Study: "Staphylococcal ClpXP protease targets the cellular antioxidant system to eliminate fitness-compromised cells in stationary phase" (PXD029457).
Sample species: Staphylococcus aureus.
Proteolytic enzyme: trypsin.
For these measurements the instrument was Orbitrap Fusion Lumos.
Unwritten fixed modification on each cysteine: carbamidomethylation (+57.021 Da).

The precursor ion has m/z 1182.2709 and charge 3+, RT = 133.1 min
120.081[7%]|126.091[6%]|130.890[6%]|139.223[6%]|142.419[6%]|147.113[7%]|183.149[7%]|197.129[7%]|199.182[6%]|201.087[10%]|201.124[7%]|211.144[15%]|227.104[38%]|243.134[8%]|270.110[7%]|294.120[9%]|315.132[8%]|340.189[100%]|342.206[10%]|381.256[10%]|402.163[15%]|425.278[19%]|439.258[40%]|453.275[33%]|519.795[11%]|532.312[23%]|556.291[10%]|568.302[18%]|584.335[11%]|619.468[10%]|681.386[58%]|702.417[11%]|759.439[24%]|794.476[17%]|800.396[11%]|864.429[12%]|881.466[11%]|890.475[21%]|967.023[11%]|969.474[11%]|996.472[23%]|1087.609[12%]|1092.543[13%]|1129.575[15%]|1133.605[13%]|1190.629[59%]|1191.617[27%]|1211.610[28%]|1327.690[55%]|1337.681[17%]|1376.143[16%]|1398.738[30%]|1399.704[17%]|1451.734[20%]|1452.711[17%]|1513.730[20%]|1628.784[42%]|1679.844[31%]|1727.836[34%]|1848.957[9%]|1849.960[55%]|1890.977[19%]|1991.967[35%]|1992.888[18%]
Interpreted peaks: 120.081 [imm. F], 126.091 [imm. K(ac)-NH3], 147.113 [y1], 183.149 [a2], 201.087 [int. AE], 201.124 [int. TV], 211.144 [b2], 227.104 [int. PE], 243.134 [int. EI], 340.189 [b3], 342.206 [int. EIV], 425.278 [a4], 439.258 [int. PEIV], 453.275 [b4], 532.312 [y6], 568.302 [int. PEIVE], 681.386 [b6], 702.417 [y7], 759.439 [y8], 794.476 [b7], 864.429 [y18++], 890.475 [y9], 996.472 [y20++], 1129.575 [y23-NH3++], 1133.605 [y12], 1190.629 [y13], 1211.610 [y24++], 1327.690 [b12], 1398.738 [y15], 1513.730 [y16], 1628.784 [y17], 1727.836 [y18], 1991.967 [y20]
Matches: {"LPEIVEIAEEFGLLTYVDDAHGSGVMGK(+42.01)GAGTVK": "highly likely"}
PTMs: acetylation on K28; Chemical formula: C158H250N38O52S; Calculated mass: 3543.7807 Da; Share of listed intensity explained: 66%; Backbone bonds with an ion: 19 of 33; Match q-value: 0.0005; Taxon: Staphylococcus aureus; Precursor neutral mass: 3543.791 Da